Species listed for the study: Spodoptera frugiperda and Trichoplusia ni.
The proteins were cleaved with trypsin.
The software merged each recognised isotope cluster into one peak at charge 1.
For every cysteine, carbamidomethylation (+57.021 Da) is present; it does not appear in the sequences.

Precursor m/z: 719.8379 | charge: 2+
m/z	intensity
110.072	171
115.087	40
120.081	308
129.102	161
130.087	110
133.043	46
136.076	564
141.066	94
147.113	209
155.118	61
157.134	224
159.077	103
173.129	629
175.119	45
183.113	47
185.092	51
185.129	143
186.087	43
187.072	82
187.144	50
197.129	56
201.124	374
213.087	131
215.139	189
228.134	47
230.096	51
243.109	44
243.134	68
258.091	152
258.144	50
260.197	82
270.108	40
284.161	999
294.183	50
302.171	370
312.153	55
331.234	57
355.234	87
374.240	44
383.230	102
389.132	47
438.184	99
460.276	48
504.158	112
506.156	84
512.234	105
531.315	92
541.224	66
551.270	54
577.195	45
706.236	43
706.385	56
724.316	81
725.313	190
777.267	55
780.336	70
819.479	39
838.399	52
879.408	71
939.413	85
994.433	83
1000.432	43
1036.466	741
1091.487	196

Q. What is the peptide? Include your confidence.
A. AIYPDVNDICMK - 99%

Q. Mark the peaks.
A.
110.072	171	?
115.087	40	?
120.081	308	?
129.102	161	y1-H2O
130.087	110	y1-NH3
133.043	46	imm C(cam)
136.076	564	imm Y
141.066	94	?
147.113	209	y1
155.118	61	?
157.134	224	a2
159.077	103	?
173.129	629	?
175.119	45	?
183.113	47	?
185.092	51	?
185.129	143	b2
186.087	43	?
187.072	82	?
187.144	50	?
197.129	56	?
201.124	374	?
213.087	131	?
215.139	189	?
228.134	47	?
230.096	51	?
243.109	44	?
243.134	68	?
258.091	152	?
258.144	50	?
260.197	82	?
270.108	40	?
284.161	999	?
294.183	50	?
302.171	370	?
312.153	55	int(PDV)
331.234	57	?
355.234	87	?
374.240	44	?
383.230	102	?
389.132	47	?
438.184	99	y3
460.276	48	?
504.158	112	?
506.156	84	?
512.234	105	?
531.315	92	?
541.224	66	int(PDVND)
551.270	54	y4
577.195	45	?
706.236	43	?
706.385	56	?
724.316	81	?
725.313	190	?
777.267	55	?
780.336	70	y6
819.479	39	?
838.399	52	?
879.408	71	y7
939.413	85	?
994.433	83	y8
1000.432	43	?
1036.466	741	?
1091.487	196	y9

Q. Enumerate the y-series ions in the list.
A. y1, y3, y4, y6, y7, y8 and y9.

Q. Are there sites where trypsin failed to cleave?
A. None were missed.

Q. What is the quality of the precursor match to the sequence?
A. -1.4 ppm, based on a calculated m/z of 719.8389.